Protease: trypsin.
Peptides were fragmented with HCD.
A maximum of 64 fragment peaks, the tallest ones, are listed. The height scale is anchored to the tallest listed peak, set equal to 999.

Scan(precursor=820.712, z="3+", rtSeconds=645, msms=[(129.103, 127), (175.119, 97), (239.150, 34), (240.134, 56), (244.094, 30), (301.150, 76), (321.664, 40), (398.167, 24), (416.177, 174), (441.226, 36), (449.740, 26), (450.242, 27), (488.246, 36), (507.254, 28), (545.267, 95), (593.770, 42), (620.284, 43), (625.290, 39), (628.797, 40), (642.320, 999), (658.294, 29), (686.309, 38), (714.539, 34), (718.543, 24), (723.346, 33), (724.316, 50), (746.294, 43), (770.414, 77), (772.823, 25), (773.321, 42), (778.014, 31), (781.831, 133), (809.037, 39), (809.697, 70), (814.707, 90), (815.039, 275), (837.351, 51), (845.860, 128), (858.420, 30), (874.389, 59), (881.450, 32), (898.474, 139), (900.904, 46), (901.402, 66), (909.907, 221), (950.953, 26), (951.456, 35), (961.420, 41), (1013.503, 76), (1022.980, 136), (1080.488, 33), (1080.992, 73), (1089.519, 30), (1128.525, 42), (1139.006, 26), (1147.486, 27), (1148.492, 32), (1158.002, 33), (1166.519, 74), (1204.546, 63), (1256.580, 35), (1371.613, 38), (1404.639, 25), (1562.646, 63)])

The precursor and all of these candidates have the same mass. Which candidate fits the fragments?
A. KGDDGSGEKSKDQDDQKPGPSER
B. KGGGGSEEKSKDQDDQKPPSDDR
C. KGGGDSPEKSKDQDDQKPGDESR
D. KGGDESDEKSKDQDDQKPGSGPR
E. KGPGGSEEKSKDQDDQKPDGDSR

Result: A, KGDDGSGEKSKDQDDQKPGPSER. Counting the matched b and y ions gives 31 for A, 4 for B, 4 for C, 3 for D and 2 for E.

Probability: 99%
Assigned peaks: 175.119 y1+, 244.094 internal-DQ, 301.150 b3+, 321.664 y6++, 398.167 b4-H2O+, 416.177 b4+, 441.226 y8-NH3++, 449.740 y8++, 450.242 y8++ 13C, 488.246 y4+, 507.254 y9++, 545.267 y5+, 593.770 b12-H2O++, 620.284 y11-NH3++, 625.290 y6-NH3+, 628.797 y11++, 642.320 y6+, 658.294 b13-NH3++, 686.309 y12++, 724.316 b14++, 746.294 b8+, 770.414 y7+, 772.823 b15-H2O++, 773.321 b15-NH3++, 778.014 y22+++, 781.831 b15++, 814.707 precursor-H2O+++, 815.039 precursor-NH3+++, 837.351 b16-NH3++, 845.860 b16++, 874.389 b9+, 881.450 y8-NH3+, 898.474 y8+, 900.904 b17-H2O++, 901.402 b17-NH3++, 909.907 b17++, 950.953 y17++, 951.456 y17++ 13C, 961.420 b10+, 1013.503 y9+, 1022.980 y19++, 1080.488 y20++, 1080.992 y20++ 13C, 1089.519 b11+, 1128.525 y10+, 1158.002 y22-NH3++, 1166.519 y22++, 1204.546 b12+, 1256.580 y11+, 1371.613 y12+, 1562.646 b15+